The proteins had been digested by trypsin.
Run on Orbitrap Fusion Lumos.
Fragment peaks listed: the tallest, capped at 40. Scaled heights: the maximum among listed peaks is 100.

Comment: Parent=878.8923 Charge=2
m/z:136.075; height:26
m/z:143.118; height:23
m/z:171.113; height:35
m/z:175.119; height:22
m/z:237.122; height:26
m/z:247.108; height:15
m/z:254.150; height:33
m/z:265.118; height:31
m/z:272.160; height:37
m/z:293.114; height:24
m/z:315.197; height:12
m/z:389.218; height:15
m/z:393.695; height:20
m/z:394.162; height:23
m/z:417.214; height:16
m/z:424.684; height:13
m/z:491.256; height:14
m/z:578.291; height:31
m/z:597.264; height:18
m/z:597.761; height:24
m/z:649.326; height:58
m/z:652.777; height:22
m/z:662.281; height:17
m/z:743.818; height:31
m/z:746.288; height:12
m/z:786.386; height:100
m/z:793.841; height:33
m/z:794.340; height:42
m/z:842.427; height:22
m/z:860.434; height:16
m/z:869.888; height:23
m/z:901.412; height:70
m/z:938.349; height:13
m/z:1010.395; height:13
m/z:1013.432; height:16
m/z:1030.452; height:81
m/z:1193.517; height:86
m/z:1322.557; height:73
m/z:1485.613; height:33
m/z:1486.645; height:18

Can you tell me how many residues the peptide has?
15 residues long.

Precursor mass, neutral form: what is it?
Take the m/z, subtract 1.00728, multiply what remains by 2, and you get 1755.770 Da.

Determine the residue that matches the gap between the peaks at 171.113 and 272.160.
Difference 101.047, in line with threonine (T) (residue mass 101.048).

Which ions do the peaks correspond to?
y(1) +R 175.119; y(4) +TNT 491.256; y(5) +S 578.291; y(6) +A 649.326; y(7) +H 786.386; y(7)++ 393.695; y(8) +D 901.412; y(9) +E 1030.452; y(10) +Y 1193.517; y(10)++ 597.264; y(11) +E 1322.557; y(12) +Y 1485.613; y(13)++ +T 793.841; b(2) +GL 171.113; b(3) +T 272.160; y(9)-NH3 1013.432; y(11)-H2O++ 652.777; b(3)-H2O 254.150; b(4)-H2O 417.214; a(2) 143.118; p-H2O++ 869.888; internal TY-CO 237.122; internal TY-H2O 247.108; internal TY 265.118; internal YE 293.114; internal TYE 394.162; imm Y 136.075; y(10)++ iso1 597.761; y(13)++ iso1 794.340

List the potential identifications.
* GLTYEYEDHASTNTR (secure, 99%)